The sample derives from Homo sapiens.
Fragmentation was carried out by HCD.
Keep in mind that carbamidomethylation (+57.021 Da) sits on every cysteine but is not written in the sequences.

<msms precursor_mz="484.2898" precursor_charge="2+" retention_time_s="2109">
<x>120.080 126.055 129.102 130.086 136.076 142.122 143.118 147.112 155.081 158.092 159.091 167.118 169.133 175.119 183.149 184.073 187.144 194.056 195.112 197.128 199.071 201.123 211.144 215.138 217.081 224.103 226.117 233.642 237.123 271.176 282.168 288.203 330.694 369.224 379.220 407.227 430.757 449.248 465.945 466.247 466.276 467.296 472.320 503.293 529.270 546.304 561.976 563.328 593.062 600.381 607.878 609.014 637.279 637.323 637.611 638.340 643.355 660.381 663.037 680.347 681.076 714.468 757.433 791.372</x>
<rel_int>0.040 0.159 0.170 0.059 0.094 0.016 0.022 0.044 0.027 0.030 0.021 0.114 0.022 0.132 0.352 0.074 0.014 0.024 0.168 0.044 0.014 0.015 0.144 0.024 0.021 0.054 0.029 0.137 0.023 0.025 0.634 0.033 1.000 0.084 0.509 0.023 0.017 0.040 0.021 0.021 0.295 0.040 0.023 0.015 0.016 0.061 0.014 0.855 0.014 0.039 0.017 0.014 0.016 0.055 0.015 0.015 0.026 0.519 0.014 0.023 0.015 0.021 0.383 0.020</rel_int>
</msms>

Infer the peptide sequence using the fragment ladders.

In neutral form, the 2+ precursor at m/z 484.2898 has a mass of 966.565 Da.

y series (read from the C-terminus; start 19.018, water plus a proton):
y1 175.119: +156.101 = R
y3 369.224: +194.105 = perhaps P + P
y4 466.276: +97.052 = P
y5 563.328: +97.052 = P
y6 660.381: +97.053 = P
y7 757.433: +97.052 = P
The whole peptide (MH+) lies 210.14 above the last y ion, matching a gap that fits L/I + P (order open)

Reading, N- to C-terminus: [210.14]PPPP[194.105]R (unresolved stretches are given as masses).

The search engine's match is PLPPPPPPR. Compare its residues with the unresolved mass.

Gap 210.14 -> PL (210.137)
Gap 194.105 -> PP (194.106)
Calculated mass 966.565 Da; observed 966.565 Da.

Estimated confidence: 0.99
Interpreted peaks: 175.12 y1 | 369.22 y3 | 466.28 y4 | 233.64 y4^2 | 563.33 y5 | 282.17 y5^2 | 660.38 y6 | 330.69 y6^2 | 757.43 y7 | 379.22 y7^2 | 211.14 b2 | 158.09 y1-NH3 | 449.25 y4-NH3 | 546.30 y5-NH3 | 643.36 y6-NH3 | 183.15 a2 | 167.12 internal PP-CO | 195.11 internal PP